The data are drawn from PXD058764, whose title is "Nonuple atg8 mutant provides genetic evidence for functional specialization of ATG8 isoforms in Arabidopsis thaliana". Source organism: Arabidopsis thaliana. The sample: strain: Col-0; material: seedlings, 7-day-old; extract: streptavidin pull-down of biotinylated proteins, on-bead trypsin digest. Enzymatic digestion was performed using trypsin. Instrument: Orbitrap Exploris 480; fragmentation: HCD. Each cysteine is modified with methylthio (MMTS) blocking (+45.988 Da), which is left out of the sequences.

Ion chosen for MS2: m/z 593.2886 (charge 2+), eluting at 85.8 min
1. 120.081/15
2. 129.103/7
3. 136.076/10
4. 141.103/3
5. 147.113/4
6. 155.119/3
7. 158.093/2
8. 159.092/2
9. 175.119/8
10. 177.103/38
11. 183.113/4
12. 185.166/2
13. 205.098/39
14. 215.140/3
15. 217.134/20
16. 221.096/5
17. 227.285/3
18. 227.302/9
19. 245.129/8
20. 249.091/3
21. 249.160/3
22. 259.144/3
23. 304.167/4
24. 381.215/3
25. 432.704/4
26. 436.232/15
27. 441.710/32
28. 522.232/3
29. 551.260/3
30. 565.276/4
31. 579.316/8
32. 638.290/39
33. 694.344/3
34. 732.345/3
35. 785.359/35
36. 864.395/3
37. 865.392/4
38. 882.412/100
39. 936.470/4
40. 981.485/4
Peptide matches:
#1 GFVPFSDNFR (0.99)
Precursor mass error: +1.0 ppm
Bond coverage: 8 of 9
Neutral mass: 1184.563 Da
Order not fixed by the main ion series: G1-F2
Peak assignments:
1. 120.081/15 [Imm-F]
2. 129.103/7 [?]
3. 136.076/10 [?]
4. 141.103/3 [?]
5. 147.113/4 [?]
6. 155.119/3 [?]
7. 158.093/2 [y1-NH3]
8. 159.092/2 [?]
9. 175.119/8 [y1]
10. 177.103/38 [a2]
11. 183.113/4 [?]
12. 185.166/2 [?]
13. 205.098/39 [b2]
14. 215.140/3 [?]
15. 217.134/20 [int. PF-CO]
16. 221.096/5 [?]
17. 227.285/3 [?]
18. 227.302/9 [?]
19. 245.129/8 [int. PF]
20. 249.091/3 [?]
21. 249.160/3 [?]
22. 259.144/3 [?]
23. 304.167/4 [b3]
24. 381.215/3 [?]
25. 432.704/4 [y7-H2O²⁺]
26. 436.232/15 [y3]
27. 441.710/32 [y7²⁺]
28. 522.232/3 [?]
29. 551.260/3 [y4]
30. 565.276/4 [?]
31. 579.316/8 [?]
32. 638.290/39 [y5]
33. 694.344/3 [?]
34. 732.345/3 [b7-H2O]
35. 785.359/35 [y6]
36. 864.395/3 [b8]
37. 865.392/4 [y7-NH3]
38. 882.412/100 [y7]
39. 936.470/4 [?]
40. 981.485/4 [y8]